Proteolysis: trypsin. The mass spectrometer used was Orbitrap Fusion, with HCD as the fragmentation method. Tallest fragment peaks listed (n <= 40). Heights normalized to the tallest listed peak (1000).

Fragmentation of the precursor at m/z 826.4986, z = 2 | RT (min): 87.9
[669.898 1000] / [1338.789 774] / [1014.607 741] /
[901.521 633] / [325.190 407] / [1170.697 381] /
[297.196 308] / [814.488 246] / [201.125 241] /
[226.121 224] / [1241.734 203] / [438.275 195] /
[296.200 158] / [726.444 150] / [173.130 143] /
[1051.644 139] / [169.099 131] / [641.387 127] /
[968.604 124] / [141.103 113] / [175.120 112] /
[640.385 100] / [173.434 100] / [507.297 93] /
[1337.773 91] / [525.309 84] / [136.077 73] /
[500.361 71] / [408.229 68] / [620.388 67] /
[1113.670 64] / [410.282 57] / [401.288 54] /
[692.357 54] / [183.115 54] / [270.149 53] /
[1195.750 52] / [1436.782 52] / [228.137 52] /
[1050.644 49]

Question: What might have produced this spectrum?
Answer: ISIPAGVISGQEVLLR, 99%

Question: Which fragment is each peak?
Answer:
- y1, 175.120
- y3, 401.288
- y4, 500.361
- y7, 814.488
- y8, 901.521
- y9, 1014.607
- y10, 1113.670
- y11, 1170.697
- y12, 1241.734
- y13, 1338.789
- y13++, 669.898
- y14++, 726.444
- b2, 201.125
- b2-H2O, 183.115
- b3-H2O, 296.200
- b7-H2O, 620.388
- a2, 173.130
- internal PA-CO, 141.103
- internal PA, 169.099
- internal PAG, 226.121
- internal AGV, 228.137
- internal PAGV, 325.190
- internal PAGVI, 438.275
- internal PAGVIS, 525.309

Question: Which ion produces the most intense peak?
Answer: The peak at m/z 669.898 is assigned to y13++, which represents the last 13 residues (PAGVISGQEVLLR), charge 2+.

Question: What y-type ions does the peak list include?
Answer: y1, y3, y4, y7, y8, y9, y10, y11, y12, y13 and y14.